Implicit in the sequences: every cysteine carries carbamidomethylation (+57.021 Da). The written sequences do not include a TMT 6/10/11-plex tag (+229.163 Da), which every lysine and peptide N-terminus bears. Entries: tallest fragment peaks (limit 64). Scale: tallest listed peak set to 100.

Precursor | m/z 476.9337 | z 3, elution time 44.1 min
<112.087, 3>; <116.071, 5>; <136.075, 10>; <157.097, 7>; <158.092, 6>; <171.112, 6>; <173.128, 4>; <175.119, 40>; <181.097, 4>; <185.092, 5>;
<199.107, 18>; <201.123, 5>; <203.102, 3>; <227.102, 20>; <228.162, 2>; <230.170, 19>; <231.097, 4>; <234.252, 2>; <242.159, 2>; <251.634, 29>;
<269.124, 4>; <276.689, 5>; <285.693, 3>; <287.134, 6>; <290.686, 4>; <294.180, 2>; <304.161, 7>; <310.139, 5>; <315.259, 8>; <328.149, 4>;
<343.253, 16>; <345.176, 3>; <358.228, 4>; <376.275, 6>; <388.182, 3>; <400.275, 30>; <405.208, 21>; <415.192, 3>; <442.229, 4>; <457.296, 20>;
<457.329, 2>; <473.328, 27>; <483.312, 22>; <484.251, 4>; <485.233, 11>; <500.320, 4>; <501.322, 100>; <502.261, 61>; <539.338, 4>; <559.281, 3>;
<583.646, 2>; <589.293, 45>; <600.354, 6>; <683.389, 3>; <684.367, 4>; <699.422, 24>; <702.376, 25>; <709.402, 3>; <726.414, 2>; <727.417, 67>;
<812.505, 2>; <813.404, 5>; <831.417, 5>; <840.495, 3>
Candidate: LGTPELSPTER, 99%
Precursor mass error: -2.1 ppm
Cleavages seen: 10 of 10
Species: Mus musculus
Order taken from the database: none
Marked peaks:
501.322  b3
727.417  b5
502.261  y4
589.293  y5
175.119  y1
400.275  b2
251.634  y4^2
473.328  a3
702.376  y6
699.422  a5
483.312  b3-H2O
405.208  y3
227.102  PE internal
230.170  cleaved tag
199.107  TP internal
343.253  b1
485.233  y4-NH3
315.259  a1
304.161  y2
157.097  SP-CO internal
171.112  TP-CO internal
158.092  y1-NH3
287.134  y2-NH3
185.092  SP internal
201.123  LS internal
813.404  y7-H2O
831.417  y7
310.139  TPE-H2O internal
231.097  TE internal
484.251  y4-H2O
684.367  y6-H2O
173.128  LS-CO internal
181.097  TP-H2O internal
328.149  TPE internal
203.102  TE-CO internal
112.087  Imm-R-NH3
840.495  b6
388.182  y3-NH3
709.402  b5-H2O
812.505  a6

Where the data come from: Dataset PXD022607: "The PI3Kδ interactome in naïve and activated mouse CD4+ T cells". Sample: Mus musculus. Recorded for this sample: material: CD4+ T cell blasts; extract: streptavidin affinity purification; mixed: p110δ-AviTag vs control pull-down, unstimulated vs TCR-stimulated. The peptides result from digestion with trypsin. Instrument and fragmentation method: Q Exactive Plus, HCD.